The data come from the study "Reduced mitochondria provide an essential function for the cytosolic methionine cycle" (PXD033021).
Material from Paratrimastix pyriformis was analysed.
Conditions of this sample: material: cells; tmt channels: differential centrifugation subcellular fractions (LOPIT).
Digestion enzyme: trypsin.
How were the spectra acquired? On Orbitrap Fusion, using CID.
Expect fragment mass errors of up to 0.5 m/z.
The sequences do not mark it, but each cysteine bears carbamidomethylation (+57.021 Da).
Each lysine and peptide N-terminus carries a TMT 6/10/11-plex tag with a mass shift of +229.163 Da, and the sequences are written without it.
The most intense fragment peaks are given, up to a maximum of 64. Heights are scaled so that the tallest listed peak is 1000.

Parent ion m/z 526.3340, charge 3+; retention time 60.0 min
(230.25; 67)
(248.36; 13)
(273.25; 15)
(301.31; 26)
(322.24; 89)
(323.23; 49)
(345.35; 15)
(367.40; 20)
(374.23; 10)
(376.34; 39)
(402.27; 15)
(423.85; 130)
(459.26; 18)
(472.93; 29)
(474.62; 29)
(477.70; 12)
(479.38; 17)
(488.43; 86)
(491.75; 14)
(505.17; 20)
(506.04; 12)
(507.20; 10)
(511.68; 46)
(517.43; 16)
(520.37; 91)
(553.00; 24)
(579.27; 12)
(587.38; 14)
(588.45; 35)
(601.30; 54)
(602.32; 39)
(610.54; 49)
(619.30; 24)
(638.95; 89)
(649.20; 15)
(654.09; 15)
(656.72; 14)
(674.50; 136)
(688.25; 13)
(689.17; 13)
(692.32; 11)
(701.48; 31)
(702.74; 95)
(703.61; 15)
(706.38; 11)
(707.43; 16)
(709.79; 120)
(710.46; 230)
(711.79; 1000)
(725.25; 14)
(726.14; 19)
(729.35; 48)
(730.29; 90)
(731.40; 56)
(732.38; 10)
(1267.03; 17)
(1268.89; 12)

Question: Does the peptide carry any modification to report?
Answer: None to report.

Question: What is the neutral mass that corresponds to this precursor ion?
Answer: 1575.980 Da, which is the difference m/z − 1.00728 multiplied by 3.

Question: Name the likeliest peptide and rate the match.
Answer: ATAEELKK, 0.99

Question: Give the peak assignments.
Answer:
- 301.31: b1
- 376.34: y1
- 423.85: y3++
- 488.43: y4++
- 520.37: precursor-H2O+++
- 553.00: y5++
- 588.45: y6++
- 601.30: b7++
- 638.95: y7++
- 731.40: b5
- 732.38: b5 iso1

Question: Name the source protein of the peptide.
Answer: RRM domain-containing protein (PAPYR_407, A0ABQ8UXG9), residues 93 to 100.